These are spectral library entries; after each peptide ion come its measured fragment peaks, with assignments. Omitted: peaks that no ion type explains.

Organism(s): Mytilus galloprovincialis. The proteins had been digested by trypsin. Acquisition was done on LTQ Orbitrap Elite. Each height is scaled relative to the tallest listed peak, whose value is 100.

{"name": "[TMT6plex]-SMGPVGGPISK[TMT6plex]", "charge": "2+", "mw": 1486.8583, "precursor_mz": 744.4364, "mz_array": [230.1703,289.2073,311.1716,317.2023,376.2760,420.2478,448.2424,463.3080,477.2677,505.2643,602.3155,673.3890,673.4421,701.3860,730.4670,758.4064,787.4877,815.4236,886.5644,983.6080,997.5729,1025.5684,1040.6301,1171.6741,1487.8689], "intensity_array": [100,16,4,42,20,21,27,32,5,39,6,43,32,28,29,21,65,37,6,25,15,13,30,17,28], "label": ["cleaved tag","a1","int(GPVG)","b1","y1","a2","b2","y2","a3","b3","b4","a5","y4","b5","y5","b6","y6","b7","y7","y8","a9","b9","y9","y10","prec"]}
Match confidence: 0.99

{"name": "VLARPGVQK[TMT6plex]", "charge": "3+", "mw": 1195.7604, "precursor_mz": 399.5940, "mz_array": [101.0709,112.0869,185.1647,230.1700,376.2756,487.3061,504.3340,566.3778,594.3713,660.4234,757.4760,984.6147,1097.6995], "intensity_array": [8,10,39,100,49,9,33,13,10,26,76,27,44], "label": ["immonium Q","immonium R-17","a2","cleaved tag","y1","y2-17","y2","a6","b6","y4","y5","y7","y8"]}
Match confidence: 0.99

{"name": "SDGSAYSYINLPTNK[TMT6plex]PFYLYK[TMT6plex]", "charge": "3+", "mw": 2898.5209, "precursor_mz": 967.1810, "mz_array": [136.0758,175.0722,203.0666,230.1705,242.0780,260.0882,329.1109,347.1194,376.2756,400.1469,408.1920,478.2311,539.3403,563.2120,652.4263,670.4109,815.4855,962.5516,1059.6113,1729.0256], "intensity_array": [29,5,15,46,6,14,10,5,13,12,6,5,32,5,15,13,9,7,100,18], "label": ["immonium Y","a2","b2","cleaved tag","b3-18","b3","b4-18","b4","y1","b5-18","int(PFY)","int(SYIN)","y2","b6-18","y3","int(PTNK[TMT6plex])","y4","y5","y6","y10"]}
Match confidence: 0.99

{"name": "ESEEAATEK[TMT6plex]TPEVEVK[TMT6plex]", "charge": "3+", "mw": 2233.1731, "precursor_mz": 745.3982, "mz_array": [102.0547,189.0868,199.0714,217.0816,230.1704,328.1143,346.1237,376.2766,457.1567,475.1644,475.3448,588.3566,604.3875,689.4009,703.4597,832.4937,929.5510,1030.6012,1186.5913], "intensity_array": [39,14,28,17,84,42,12,33,13,9,31,23,40,15,36,17,100,23,11], "label": ["a1","a2","b2-18","b2","cleaved tag","b3-18","b3","y1","b4-18","b4","y2","int(TEK[TMT6plex])","y3","int(TEK[TMT6plex]T)","y4","y5","y6","y7","b9-18"]}
Match confidence: 0.99